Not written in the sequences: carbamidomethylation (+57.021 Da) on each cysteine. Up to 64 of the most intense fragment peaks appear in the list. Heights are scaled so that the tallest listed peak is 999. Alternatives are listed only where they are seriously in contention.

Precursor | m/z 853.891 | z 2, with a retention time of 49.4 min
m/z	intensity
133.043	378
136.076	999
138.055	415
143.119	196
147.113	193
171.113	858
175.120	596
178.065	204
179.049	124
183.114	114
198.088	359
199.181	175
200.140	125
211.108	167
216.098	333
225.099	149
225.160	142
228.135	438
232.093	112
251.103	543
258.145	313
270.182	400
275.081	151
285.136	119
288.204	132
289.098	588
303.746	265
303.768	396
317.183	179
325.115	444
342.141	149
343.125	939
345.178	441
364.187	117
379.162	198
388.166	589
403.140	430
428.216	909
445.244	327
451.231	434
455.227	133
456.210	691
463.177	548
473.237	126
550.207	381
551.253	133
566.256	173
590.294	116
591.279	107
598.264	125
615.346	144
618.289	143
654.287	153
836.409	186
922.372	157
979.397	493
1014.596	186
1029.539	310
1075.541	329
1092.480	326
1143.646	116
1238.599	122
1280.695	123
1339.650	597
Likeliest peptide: LNCQVIGASVDSHFC
Match confidence: 0.99
Lower-ranked matches: nothing close
Cleavages seen: 8 of 14; Peptide ends: one end was not made by the enzyme; Order not fixed by the main ion series: L1-N2, Q4-V5, A8-D11, H13-F14
Marked peaks:
133.043	378	C(cam) immonium
136.076	999	n/a
138.055	415	n/a
143.119	196	n/a
147.113	193	n/a
171.113	858	n/a
175.120	596	n/a
178.065	204	n/a
179.049	124	y1+
183.114	114	n/a
198.088	359	n/a
199.181	175	n/a
200.140	125	a2+
211.108	167	b2-NH3+
216.098	333	n/a
225.099	149	n/a
225.160	142	n/a
228.135	438	b2+
232.093	112	n/a
251.103	543	n/a
258.145	313	n/a
270.182	400	n/a
275.081	151	n/a
285.136	119	n/a
288.204	132	n/a
289.098	588	n/a
303.746	265	n/a
303.768	396	n/a
317.183	179	n/a
325.115	444	n/a
342.141	149	n/a
343.125	939	n/a
345.178	441	n/a
364.187	117	n/a
379.162	198	n/a
388.166	589	b3+
403.140	430	n/a
428.216	909	n/a
445.244	327	n/a
451.231	434	n/a
455.227	133	n/a
456.210	691	n/a
463.177	548	y3+
473.237	126	n/a
550.207	381	y4+
551.253	133	n/a
566.256	173	n/a
590.294	116	n/a
591.279	107	n/a
598.264	125	b5-NH3+
615.346	144	n/a
618.289	143	n/a
654.287	153	n/a
836.409	186	n/a
922.372	157	y8+
979.397	493	y9+
1014.596	186	n/a
1029.539	310	n/a
1075.541	329	n/a
1092.480	326	y10+
1143.646	116	n/a
1238.599	122	n/a
1280.695	123	n/a
1339.650	597	n/a

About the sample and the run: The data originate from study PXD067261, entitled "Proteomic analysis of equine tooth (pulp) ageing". The sample material stems from Equus caballus. Recorded for this sample: material: dental pulp of cheek tooth; extract: guanidine hydrochloride extract. The peptides come from proteins digested with trypsin. The instrument was Q Exactive HF.